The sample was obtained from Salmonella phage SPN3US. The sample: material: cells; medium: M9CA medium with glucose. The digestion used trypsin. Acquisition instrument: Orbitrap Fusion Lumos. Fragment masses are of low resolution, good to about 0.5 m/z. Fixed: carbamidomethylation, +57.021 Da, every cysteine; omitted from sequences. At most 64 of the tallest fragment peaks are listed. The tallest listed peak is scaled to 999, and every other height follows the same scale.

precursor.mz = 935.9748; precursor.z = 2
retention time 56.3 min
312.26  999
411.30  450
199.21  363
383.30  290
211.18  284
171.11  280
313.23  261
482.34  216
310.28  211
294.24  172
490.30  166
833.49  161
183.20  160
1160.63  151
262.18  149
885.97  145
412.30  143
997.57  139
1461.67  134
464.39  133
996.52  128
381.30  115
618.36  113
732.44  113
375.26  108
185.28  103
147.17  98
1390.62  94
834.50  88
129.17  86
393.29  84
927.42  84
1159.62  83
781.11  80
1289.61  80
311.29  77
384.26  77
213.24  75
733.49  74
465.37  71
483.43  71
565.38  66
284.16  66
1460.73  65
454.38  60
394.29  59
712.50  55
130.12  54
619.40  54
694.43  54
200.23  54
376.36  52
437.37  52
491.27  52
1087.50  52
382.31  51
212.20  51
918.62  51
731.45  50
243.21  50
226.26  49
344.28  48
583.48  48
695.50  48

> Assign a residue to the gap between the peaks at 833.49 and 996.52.
Difference 163.03, in line with tyrosine (Y) (residue mass 163.06).

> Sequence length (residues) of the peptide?
Its length is 16 residues.

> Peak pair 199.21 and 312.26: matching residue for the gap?
The spacing of 113.05 matches leucine or isoleucine (L/I), whose residue mass is 113.08.

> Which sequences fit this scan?
TPLVATEYYTNKDLDK
Estimated confidence: very strong, 99%

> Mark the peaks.
147.17 = y1; 262.18 = y2; 375.26 = y3; 490.30 = y4; 618.36 = y5; 732.44 = y6; 833.49 = y7; 996.52 = y8; 1159.62 = y9; 1460.73 = y12; 199.21 = b2; 312.26 = b3; 411.30 = b4; 482.34 = b5; 583.48 = b6; 712.50 = b7; 129.17 = y1-18; 294.24 = b3-18; 393.29 = b4-18; 464.39 = b5-18; 565.38 = b6-18; 694.43 = b7-18; 171.11 = a2; 284.16 = a3; 383.30 = a4; 454.38 = a5; 412.30 = b4 isotope; 483.43 = b5 isotope; 491.27 = y4 isotope; 619.40 = y5 isotope; 834.50 = y7 isotope

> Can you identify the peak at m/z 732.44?
m/z 732.44 is identified as y6, representing the last 6 residues (NKDLDK), charge 1+.

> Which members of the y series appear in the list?
y1, y2, y3, y4, y5, y6, y7, y8, y9 and y12.

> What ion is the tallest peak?
m/z 312.26 is labelled b3, which refers to the first 3 residues (TPL), charge 1+.

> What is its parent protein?
Putative major capsid protein (SPN3US_0075, G5DEG8), residues 124 to 139.